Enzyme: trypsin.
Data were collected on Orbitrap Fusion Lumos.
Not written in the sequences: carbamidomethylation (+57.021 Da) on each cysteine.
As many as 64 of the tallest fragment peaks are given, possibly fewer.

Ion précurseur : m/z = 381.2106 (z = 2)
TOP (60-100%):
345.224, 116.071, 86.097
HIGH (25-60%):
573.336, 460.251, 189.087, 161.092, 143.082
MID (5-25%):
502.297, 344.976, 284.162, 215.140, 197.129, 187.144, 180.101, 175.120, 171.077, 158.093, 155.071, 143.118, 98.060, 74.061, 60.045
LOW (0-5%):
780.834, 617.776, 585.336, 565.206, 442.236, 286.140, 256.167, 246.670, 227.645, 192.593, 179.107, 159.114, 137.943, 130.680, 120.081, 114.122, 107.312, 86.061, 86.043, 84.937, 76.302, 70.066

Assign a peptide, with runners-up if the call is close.
* STLDGIR [0.95]

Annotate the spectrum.
175.120 → y1
345.224 → y3
460.251 → y4
573.336 → y5
189.087 → b2
158.093 → y1-NH3
442.236 → y4-H2O
171.077 → b2-H2O
284.162 → b3-H2O
60.045 → a1
161.092 → a2
187.144 → internal-TL-CO
197.129 → internal-TL-H2O
215.140 → internal-TL
286.140 → internal-LDG
74.061 → Imm-T
86.097 → Imm-L/I

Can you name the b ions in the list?
b2.

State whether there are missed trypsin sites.
Zero.

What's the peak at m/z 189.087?
The annotation at m/z 189.087 is b2, which stands for the first 2 residues (ST), charge 1+.

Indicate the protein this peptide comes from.
Uncharacterized protein (AWC38_SpisGene3547, A0A2B4SRX6), residues 182 to 188.